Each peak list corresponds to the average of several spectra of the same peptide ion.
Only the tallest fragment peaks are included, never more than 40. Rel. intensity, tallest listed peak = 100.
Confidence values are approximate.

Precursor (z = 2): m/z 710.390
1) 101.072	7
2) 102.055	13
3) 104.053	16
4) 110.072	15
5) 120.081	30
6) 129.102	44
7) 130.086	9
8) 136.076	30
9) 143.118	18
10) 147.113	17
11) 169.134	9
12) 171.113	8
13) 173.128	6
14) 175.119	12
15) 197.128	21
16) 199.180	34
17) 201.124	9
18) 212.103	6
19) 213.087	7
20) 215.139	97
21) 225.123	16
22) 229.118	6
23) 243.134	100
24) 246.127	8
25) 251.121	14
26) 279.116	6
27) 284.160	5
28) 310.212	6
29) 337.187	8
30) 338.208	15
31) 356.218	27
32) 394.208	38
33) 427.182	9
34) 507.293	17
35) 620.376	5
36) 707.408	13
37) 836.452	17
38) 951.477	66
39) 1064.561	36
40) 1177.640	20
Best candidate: ELLIDESLIGW(kyn)K
Posterior probability: 99%
Other possibilities: none in contention
Mods: oxidation to kynurenine on W11; Elemental formula: C65H106N14O21; Calculated monoisotopic mass: 1418.7657 Da; Explained intensity: 72%; Taxon: Escherichia coli; Residues whose order the peaks leave open: E1-L2
Annotated peaks:
102.055 → a1
129.102 → y1-18
130.086 → y1-17
143.118 → internal IG-28
147.113 → y1
171.113 → internal IG
173.128 → internal SL-28
201.124 → internal SL
215.139 → a2
225.123 → b2-18
229.118 → internal ID
243.134 → b2
337.187 → y2
338.208 → b3-18
356.218 → b3
394.208 → y3
507.293 → y4
620.376 → y5
707.408 → y6
836.452 → y7
951.477 → y8
1064.561 → y9
1177.640 → y10

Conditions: The sample was taken from Escherichia coli. How were the ions fragmented? By HCD.